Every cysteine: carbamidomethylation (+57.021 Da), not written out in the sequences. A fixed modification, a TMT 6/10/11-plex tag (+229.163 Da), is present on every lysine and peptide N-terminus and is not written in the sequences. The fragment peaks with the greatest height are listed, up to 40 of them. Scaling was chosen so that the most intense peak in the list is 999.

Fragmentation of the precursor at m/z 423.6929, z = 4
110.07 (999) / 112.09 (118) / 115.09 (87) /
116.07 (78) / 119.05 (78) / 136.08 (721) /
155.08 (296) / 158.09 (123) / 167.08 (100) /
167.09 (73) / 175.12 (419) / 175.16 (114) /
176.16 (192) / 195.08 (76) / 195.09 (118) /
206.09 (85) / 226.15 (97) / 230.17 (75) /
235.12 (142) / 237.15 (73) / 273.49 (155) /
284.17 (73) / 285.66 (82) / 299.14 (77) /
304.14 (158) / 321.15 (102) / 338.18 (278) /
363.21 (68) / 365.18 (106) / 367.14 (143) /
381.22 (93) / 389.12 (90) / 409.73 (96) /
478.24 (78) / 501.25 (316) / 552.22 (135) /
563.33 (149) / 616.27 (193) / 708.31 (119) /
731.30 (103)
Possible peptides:
#1 S[Phospho]RDRHDDYYR - 99%
Modifications: phosphorylation on S1; Chemical formula: C65[13C]4H104N22[15N]O25P; Monoisotopic mass: 1690.7416 Da; Precursor error: +0.5 ppm; Matched intensity: 53%; Bond coverage: 5 of 9; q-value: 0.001; Source protein: Cleavage and polyadenylation specificity factor subunit 6 (CPSF6, Q16630); Position in protein: 513-522; Organism: Homo sapiens; Precursor neutral mass: 1690.742 Da; Stretches of unproven order: S1-H5
Peak assignments:
110.07 immonium H
112.09 immonium R-NH3
136.08 immonium Y
158.09 y1-NH3
175.12 y1
230.17 tag ion
285.66 b3-H3PO4²⁺
321.15 b5³⁺
338.18 y2
501.25 y3
616.27 y4
731.30 y5

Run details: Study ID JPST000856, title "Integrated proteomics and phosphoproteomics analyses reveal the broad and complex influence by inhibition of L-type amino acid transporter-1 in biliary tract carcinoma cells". Taxon: Homo sapiens. The sample: strain: KKU-100; material: biliary tract cancer cells; extract: IMAC phosphopeptide enrichment. Cleaved with trypsin. Data acquired on Q Exactive.